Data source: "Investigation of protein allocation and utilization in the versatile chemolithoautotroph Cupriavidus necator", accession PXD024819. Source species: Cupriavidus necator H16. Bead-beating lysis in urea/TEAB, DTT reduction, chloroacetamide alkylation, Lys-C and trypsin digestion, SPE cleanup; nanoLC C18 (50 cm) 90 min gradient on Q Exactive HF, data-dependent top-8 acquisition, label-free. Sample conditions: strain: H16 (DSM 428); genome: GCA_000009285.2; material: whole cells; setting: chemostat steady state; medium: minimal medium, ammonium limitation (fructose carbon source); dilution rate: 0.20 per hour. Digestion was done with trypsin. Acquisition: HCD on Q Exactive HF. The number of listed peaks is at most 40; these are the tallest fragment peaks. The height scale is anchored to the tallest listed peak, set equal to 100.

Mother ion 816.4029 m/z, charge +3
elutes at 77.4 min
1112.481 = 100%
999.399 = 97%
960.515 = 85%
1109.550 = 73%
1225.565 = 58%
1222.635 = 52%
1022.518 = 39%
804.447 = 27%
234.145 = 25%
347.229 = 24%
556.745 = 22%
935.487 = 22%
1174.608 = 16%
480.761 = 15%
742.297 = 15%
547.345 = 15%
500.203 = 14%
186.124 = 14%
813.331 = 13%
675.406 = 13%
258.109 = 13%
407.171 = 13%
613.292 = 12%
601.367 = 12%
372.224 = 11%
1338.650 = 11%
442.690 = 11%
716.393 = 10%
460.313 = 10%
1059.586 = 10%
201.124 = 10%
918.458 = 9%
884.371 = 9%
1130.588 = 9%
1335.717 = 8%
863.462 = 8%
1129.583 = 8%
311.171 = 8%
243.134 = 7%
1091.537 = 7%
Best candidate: HMGWTEAADLIISSMEQSILSK 0.99
Mods: none
Molecular formula: C106H171N27O35S2
Calculated monoisotopic mass: 2446.1872 Da
Error: -0.1 ppm
Share of listed intensity explained: 77%
Bond coverage: 15 of 21
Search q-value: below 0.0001
Measured neutral mass: 2446.187 Da
Order taken from the database: H1-E6, S21-K22
Labelled peaks:
- y2, 234.15
- y3, 347.23
- y4, 460.31
- y5, 547.35
- y6, 675.41
- y7, 804.45
- y8, 935.49
- y9, 1022.52
- y10, 1109.55
- y11, 1222.64
- y12, 1335.72
- b6, 742.30
- b7, 813.33
- b7^2+, 407.17
- b8, 884.37
- b8^2+, 442.69
- b9, 999.40
- b9^2+, 500.20
- b10, 1112.48
- b10^2+, 556.75
- b11, 1225.57
- b11^2+, 613.29
- b12, 1338.65
- y8-NH3, 918.46
- y10-H2O, 1091.54
- y13-NH3^2+, 716.39
- int(IS), 201.12
Likely interfering peptide: EAGVAIDYVLEIDVPFDAIIER, 3+, precursor 816.43. Ions: b3 258.11, y5 601.37, y7 863.46, y8 960.52, y9 1059.59, y10 1174.61